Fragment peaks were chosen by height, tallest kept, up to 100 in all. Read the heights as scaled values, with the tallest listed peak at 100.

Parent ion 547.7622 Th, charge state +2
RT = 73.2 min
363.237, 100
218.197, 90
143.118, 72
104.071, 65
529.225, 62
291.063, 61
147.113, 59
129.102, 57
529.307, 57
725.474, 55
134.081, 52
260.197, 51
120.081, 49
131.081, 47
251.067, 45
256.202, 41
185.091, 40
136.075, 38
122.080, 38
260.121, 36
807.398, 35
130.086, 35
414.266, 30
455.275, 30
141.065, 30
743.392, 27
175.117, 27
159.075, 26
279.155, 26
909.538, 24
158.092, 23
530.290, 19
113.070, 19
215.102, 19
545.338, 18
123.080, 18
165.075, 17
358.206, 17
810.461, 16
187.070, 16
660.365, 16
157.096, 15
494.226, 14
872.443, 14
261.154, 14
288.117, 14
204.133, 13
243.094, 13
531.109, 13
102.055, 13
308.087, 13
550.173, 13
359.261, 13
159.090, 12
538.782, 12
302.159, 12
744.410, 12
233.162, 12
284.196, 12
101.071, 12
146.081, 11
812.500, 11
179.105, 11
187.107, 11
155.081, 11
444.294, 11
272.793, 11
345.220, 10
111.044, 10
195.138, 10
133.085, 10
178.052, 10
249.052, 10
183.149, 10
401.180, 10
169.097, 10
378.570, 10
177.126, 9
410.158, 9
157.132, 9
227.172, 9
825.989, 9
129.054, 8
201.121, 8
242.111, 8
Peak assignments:
- 147.113: y1 +K
- 260.197: y2 +L
- 359.261: y3 +V
- 545.338: y4 +W
- 660.365: y5 +D
- 807.398: y6 +M[Oxidation]
- 159.075: b1 +[Carbamidomethyl]-T
- 288.117: b2 +E
- 550.173: b4 +M[Oxidation]D
- 129.102: y1-H2O
- 130.086: y1-NH3
- 872.443: y7-CH4SO
- 131.081: a1
- 260.121: a2
- 102.055: Imm-E
- 159.090: Imm-W
Suggested sequence: [Carbamidomethyl]-TEM[Oxidation]DWVLK, probability 80%; or TE[Carbamidomethyl]M[Oxidation]DWVLK, probability 5%
Taxon: Homo sapiens
Precursor neutral mass: 1093.510 Da

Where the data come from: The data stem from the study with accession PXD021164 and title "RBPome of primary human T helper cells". organism=Homo sapiens. Sample conditions: material: CD4+ T helper cells (TH0 culture); treatment: UV crosslinking; extract: oligo-dT RNA interactome capture eluate, RNase treated. The digest was prepared with trypsin. Instrument = Q Exactive HF; fragmentation = HCD.